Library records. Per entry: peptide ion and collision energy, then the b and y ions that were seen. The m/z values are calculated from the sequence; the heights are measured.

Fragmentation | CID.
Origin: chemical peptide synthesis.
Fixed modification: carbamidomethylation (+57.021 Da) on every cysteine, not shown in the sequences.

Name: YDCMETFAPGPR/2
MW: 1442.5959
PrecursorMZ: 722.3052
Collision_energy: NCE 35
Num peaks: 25
272.172 2 y2
279.098 2 b2
329.193 5 y3
373.203 1 y7^2
426.246 100 y4
437.725 1 y8^2
439.128 14 b3
497.283 59 y5
503.245 2 y9^2
570.169 7 b4
583.260 30 y10^2
640.774 10 y11^2
644.352 28 y6
699.211 35 b5
745.399 31 y7
800.259 13 b6
874.442 28 y8
947.327 27 b7
1005.482 21 y9
1018.365 45 b8
1115.417 2 b9
1165.513 5 y10
1172.439 3 b10
1269.491 5 b11
1280.540 2 y11

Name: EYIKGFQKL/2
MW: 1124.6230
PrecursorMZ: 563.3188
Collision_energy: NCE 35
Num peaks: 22
260.197 20 y2
267.650 1 b4^2
268.166 1 y4^2
293.113 16 b2
296.160 1 b5^2
360.724 7 y6^2
388.255 8 y3
406.197 6 b3
417.266 11 y7^2
433.724 2 b7^2
497.771 100 b8^2
498.797 36 y8^2
534.292 2 b4
535.324 15 y4
591.314 2 b5
592.345 34 y5
720.440 35 y6
738.382 8 b6
833.524 20 y7
866.441 31 b7
994.536 6 b8
996.588 1 y8

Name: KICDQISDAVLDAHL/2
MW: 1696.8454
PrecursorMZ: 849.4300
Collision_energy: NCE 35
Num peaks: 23
242.186 1 b2
269.161 14 y2
340.198 23 y3
402.217 4 b3
423.213 1 b7^2
427.224 2 y8^2
455.225 18 y4
516.245 5 b9^2
517.244 53 b4
527.282 2 y10^2
565.779 4 b10^2
568.309 31 y5
591.312 5 y11^2
622.321 10 b11^2
645.302 13 b5
667.377 20 y6
679.835 4 b12^2
715.353 5 b13^2
728.840 13 y13^2
738.414 43 y7
758.387 37 b6
785.383 100 y14^2
853.441 3 y8

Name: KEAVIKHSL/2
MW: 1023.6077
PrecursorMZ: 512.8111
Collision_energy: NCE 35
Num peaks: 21
219.134 21 y2
258.145 21 b2
299.190 1 y5^2
329.182 7 b3
335.218 1 b6^2
348.724 1 y6^2
356.193 70 y3
384.242 5 y7^2
403.748 23 b7^2
428.250 20 b4
447.264 100 b8^2
448.764 37 y8^2
484.288 40 y4
541.334 44 b5
597.372 41 y5
669.429 69 b6
696.440 18 y6
767.477 69 y7
806.488 10 b7
893.520 1 b8
896.520 68 y8

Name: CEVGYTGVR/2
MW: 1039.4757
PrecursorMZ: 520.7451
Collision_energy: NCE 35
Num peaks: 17
175.119 2 y1
274.187 2 y2
290.081 45 b2
298.164 1 y5^2
331.209 9 y3
376.208 2 y7^2
389.149 46 b3
432.257 23 y4
446.170 5 b4
595.320 15 y5
609.234 6 b5
652.341 100 y6
710.281 3 b6
751.410 86 y7
767.303 1 b7
866.371 2 b8
880.452 2 y8

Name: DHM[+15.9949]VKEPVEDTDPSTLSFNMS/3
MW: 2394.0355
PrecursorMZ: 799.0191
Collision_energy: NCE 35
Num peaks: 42
237.090 2 y2
250.102 1 b4^2
253.093 3 b2
314.150 1 b5^2
351.133 4 y3
400.129 2 b3
427.197 3 b7^2
476.731 1 b8^2
498.202 6 y4
499.197 4 b4
541.253 6 b9^2
585.234 16 y5
598.766 9 b10^2
627.292 9 b5
649.290 15 b11^2
698.318 22 y6
706.804 37 b12^2
755.330 22 b13^2
756.334 12 b6
798.846 1 b14^2
849.370 14 b15^2
853.387 3 b7
886.398 6 y8
905.912 100 b16^2
948.930 8 y17^2
949.428 37 b17^2
983.450 21 y9
998.464 6 y18^2
1022.962 26 b18^2
1071.982 11 y19^2
1079.984 67 b19^2
1081.498 9 b9
1098.477 5 y10
1140.512 2 y20^2
1145.504 10 b20^2
1196.525 3 b10
1199.525 5 y11
1297.573 9 b11
1314.552 1 y12
1412.600 1 b12
1443.594 1 y13
1596.685 1 b14

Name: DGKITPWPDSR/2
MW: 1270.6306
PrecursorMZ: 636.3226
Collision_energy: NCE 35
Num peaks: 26
258.145 1 b5^2
262.151 38 y2
301.151 9 b3
377.178 1 y3
379.185 2 y6^2
414.235 33 b4
429.709 1 y7^2
448.237 1 b8^2
474.231 12 y4
486.251 1 y8^2
505.751 1 b9^2
515.282 33 b5
549.267 1 b10^2
550.298 10 y9^2
578.809 52 y10^2
612.335 2 b6
660.310 4 y5
757.363 100 y6
798.414 7 b7
858.410 85 y7
895.467 5 b8
971.495 37 y8
1010.494 39 b9
1097.526 1 b10
1099.589 1 y9
1156.611 1 y10

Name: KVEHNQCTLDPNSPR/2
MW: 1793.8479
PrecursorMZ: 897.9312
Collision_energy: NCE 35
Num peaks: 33
272.172 1 y2
357.213 1 b3
359.204 1 y3
448.706 1 b7^2
450.233 1 y8^2
473.247 1 y4
494.272 2 b4
530.248 1 y9^2
570.299 100 y5
594.277 1 y10^2
608.315 1 b5
651.299 1 y11^2
685.326 5 y6
719.828 4 y12^2
736.374 2 b6
762.349 1 b13^2
784.350 4 y13^2
798.410 2 y7
833.884 5 y14^2
899.458 1 y8
997.452 1 b8
1059.489 4 y9
1110.536 4 b9
1187.547 3 y10
1225.563 69 b10
1301.590 5 y11
1322.616 1 b11
1436.659 1 b12
1438.649 3 y12
1523.691 1 b13
1567.692 1 y13
1620.744 1 b14
1666.760 1 y14